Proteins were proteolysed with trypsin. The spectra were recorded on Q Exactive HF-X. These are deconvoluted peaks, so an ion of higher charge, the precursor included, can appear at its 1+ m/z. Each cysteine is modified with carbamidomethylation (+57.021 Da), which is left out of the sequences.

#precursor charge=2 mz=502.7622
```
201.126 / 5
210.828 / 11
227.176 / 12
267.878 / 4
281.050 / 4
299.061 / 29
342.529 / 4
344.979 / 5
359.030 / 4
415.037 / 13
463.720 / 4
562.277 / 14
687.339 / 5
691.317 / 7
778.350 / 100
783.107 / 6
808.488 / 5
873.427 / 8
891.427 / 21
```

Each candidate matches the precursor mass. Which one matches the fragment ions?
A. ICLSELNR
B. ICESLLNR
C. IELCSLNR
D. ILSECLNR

D, ILSECLNR. How many b and y ions match? 1 for A, 1 for B, 1 for C and 5 for D.

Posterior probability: 98%
Explained peaks: 227.176 is b2, 562.277 is y4, 691.317 is y5, 778.350 is y6, 873.427 is y7-H2O, 891.427 is y7